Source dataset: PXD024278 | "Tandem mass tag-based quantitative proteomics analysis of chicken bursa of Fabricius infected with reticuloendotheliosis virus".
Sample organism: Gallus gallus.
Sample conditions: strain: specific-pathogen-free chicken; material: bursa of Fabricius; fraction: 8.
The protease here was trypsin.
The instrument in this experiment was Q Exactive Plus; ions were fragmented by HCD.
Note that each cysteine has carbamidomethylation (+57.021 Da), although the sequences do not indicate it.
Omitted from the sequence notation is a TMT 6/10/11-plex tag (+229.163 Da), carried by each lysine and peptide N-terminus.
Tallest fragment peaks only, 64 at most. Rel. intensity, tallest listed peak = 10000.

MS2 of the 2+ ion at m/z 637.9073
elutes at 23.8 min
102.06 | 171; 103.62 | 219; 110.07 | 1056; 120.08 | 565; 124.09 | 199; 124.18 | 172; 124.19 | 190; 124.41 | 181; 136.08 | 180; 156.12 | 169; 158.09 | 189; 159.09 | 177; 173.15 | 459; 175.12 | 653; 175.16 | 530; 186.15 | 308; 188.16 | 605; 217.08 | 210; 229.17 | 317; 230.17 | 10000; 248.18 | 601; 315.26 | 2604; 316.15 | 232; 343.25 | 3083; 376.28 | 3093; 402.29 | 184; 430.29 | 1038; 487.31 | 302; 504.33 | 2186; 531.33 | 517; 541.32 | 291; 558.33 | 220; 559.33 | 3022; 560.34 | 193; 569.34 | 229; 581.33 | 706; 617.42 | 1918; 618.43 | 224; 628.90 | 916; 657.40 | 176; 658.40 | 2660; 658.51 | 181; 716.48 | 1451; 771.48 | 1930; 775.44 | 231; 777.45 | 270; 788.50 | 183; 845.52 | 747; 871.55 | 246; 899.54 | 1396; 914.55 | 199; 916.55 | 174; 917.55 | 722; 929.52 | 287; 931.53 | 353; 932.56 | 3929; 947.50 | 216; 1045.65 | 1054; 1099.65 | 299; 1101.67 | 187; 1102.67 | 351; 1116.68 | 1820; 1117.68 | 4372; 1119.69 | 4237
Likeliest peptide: ISEVLQK
Reliability: 0.90
Other candidates: LSEVLQK - 0.10
I/L variants: identical fragment masses.
Modified residues: only the fixed ones | Chemical formula: C52[13C]8H105N11[15N]2O16 | Calculated monoisotopic mass: 1273.8011 Da | Matched intensity: 64% | Measured neutral mass: 1273.800 Da
Marked peaks (top candidate): [(376.28, "y1+ +K"), (504.33, "y2+ +Q"), (617.42, "y3+ +L"), (716.48, "y4+ +V"), (845.52, "y5+ +E"), (932.56, "y6+ +S"), (343.25, "b1+ +I"), (430.29, "b2+ +S"), (559.33, "b3+ +E"), (658.40, "b4+ +V"), (771.48, "b5+ +L"), (899.54, "b6+ +Q"), (487.31, "y2-NH3+"), (914.55, "y6-H2O+"), (541.32, "b3-H2O+"), (315.26, "a1+"), (402.29, "a2+"), (531.33, "a3+"), (871.55, "a6+"), (628.90, "precursor-H2O++"), (217.08, "SE internal"), (316.15, "SEV internal"), (102.06, "imm E"), (230.17, "whole tag")]